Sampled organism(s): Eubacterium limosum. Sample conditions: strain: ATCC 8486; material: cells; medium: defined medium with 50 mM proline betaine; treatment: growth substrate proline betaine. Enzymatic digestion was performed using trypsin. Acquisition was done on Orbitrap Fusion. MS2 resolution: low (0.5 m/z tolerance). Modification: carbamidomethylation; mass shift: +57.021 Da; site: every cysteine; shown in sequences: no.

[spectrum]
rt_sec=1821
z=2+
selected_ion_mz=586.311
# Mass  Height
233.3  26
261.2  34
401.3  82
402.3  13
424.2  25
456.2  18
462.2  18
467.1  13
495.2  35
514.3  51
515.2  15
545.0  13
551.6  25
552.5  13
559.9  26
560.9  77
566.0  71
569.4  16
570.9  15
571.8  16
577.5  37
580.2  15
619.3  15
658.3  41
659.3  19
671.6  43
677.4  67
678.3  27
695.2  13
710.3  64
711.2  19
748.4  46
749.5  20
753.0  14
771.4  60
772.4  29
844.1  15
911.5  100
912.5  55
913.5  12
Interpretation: LFYAYLPER
Confidence in the match: 0.99
PTMs: none
Formula: C58H82N12O14
Monoisotopic mass: 1170.6073 Da
Matched intensity: 61%
Bond coverage: 5 of 8
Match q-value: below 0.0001
Observed mass: 1170.607 Da
Fragment assignments:
mz,ion
233.3,a2+
261.2,b2+
401.3,y3+
402.3,y3+ iso1
424.2,b3+
456.2,y7++
495.2,b4+
514.3,y4+
515.2,y4+ iso1
577.5,prec-H2O++
658.3,b5+
659.3,b5+ iso1
677.4,y5+
678.3,y5+ iso1
748.4,y6+
749.5,y6+ iso1
771.4,b6+
772.4,b6+ iso1
911.5,y7+
912.5,y7+ iso1